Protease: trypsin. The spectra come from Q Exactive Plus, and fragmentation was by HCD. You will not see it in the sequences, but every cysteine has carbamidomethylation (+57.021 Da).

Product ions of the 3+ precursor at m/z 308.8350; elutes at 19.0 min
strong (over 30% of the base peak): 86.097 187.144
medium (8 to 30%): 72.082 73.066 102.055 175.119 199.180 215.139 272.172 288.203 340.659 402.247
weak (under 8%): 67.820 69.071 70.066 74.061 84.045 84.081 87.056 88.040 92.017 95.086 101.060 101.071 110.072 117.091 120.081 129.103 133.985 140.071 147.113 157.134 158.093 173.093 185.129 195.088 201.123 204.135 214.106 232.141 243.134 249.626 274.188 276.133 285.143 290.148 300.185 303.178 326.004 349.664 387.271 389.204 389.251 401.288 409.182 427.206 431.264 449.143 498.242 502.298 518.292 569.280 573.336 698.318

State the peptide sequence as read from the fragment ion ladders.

The precursor at m/z 308.8350, charge 3+, has a neutral mass of 923.483 Da.

y series from the C-terminal end, starting value H2O + H+ (19.018):
y1 175.119: +156.101 = R
y2 290.148: +115.029 = D
y3 427.206: +137.058 = H
y4 498.242: +71.036 = A
y5 569.280: +71.038 = A
y6 698.318: +129.038 = E
Difference between MH+ and the last y ion: 226.17 = perhaps L/I + L/I

Reading, N- to C-terminus: [226.17 Da]EAAHDR (unresolved stretches are given as masses).

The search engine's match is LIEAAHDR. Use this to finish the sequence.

226.17 = LI (calculated 226.168)
Total: 923.482 Da calculated, 923.483 Da from the precursor.

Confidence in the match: 0.99
Ion assignments: 86.097 [immonium L/I], 175.119 [y1], 340.659 [y6-H2O(2+)], 102.055 [immonium E], 199.180 [a2], 84.045 [immonium E-H2O], 110.072 [immonium H], 569.280 [y5], 214.106 [y3(2+)], 88.040 [immonium D], 498.242 [y4], 409.182 [EAAH internal], 249.626 [y4(2+)], 285.143 [y5(2+)], 698.318 [y6], 349.664 [y6(2+)], 427.206 [y3], 158.093 [y1-NH3], 290.148 [y2]